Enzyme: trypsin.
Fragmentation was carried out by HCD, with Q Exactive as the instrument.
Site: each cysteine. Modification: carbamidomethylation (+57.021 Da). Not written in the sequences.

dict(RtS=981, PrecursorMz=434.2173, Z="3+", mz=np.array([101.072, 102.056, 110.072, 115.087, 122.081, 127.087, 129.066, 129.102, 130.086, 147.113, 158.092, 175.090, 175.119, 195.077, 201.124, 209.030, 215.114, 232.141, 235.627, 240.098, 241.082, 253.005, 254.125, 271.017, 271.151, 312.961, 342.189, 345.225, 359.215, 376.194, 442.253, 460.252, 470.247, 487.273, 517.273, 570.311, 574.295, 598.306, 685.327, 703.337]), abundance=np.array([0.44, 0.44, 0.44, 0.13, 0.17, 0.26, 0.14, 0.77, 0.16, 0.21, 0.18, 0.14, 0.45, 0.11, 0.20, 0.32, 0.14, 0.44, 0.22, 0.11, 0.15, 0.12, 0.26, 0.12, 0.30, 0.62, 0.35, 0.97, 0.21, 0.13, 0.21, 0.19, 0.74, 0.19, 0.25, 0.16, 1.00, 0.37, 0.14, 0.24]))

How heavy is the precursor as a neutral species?
The expression (m/z − 1.00728) × 3 evaluates to 1299.630 Da.

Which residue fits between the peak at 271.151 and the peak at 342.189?
The observed gap, 71.038, agrees with the residue mass of alanine (A), 71.037.

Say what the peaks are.
175.12 y1, 232.14 y2, 345.23 y3, 460.25 y4, 517.27 y5, 574.30 y6, 703.34 y7, 271.15 b2, 342.19 b3, 470.25 b4, 235.63 b4(2+), 598.31 b5, 158.09 y1-NH3, 215.11 y2-NH3, 685.33 y7-H2O, 254.13 b2-NH3, 442.25 a4, 570.31 a5, 101.07 imm(Q), 102.06 imm(E)

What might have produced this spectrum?
NRAQQEGGDLGR
Assignment confidence: 99%

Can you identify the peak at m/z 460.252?
At m/z 460.252 the ion is y4, which denotes the last 4 residues (DLGR), charge 1+.

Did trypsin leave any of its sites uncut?
Yes, 1; the enzyme did not cut after R2.

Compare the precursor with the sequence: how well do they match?
Theoretical m/z 434.2166; mass error +1.6 ppm.